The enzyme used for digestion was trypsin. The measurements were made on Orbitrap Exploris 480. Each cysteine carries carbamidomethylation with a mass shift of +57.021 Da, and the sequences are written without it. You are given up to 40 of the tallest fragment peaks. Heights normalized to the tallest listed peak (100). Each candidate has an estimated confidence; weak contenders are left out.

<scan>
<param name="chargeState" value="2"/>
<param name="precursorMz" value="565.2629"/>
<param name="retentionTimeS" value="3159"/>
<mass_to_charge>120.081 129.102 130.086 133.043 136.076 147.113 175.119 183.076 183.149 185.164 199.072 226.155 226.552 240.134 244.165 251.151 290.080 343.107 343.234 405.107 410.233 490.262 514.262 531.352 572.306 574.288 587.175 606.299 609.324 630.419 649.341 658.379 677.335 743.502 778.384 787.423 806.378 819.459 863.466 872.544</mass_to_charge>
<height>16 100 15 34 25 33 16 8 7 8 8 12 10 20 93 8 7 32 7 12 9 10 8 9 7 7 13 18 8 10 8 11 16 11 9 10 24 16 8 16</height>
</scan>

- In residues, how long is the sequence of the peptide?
  It has 10 residues.

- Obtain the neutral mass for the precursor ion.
  1128.511 Da, which is the difference m/z − 1.00728 multiplied by 2.

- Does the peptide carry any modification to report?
  Yes, this peptide has cyclisation to pyroglutamate on the N-terminus.

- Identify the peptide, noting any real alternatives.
    [-17.0265]-QACEDLSVPK: 0.99

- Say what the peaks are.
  {"y1-18": 129.102, "y1-17": 130.086, "imm. C(cam)": 133.043, "y1": 147.113, "b2": 183.076, "y2-18": 226.155, "y2": 244.165, "b3": 343.107, "y3": 343.234, "int. CED": 405.107, "b5": 587.175, "y6": 658.379, "y7": 787.423}

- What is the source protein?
  WxcM-like protein,NAD dependent epimerase/dehydratase family protein (Ferpe_0105, H9U9S4), residues 217 to 226.

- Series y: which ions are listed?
  y1, y2, y3, y6 and y7.

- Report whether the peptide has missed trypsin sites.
  No missed sites.

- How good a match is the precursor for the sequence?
  The mass error is -0.8 ppm, as the calculated m/z is 565.2633.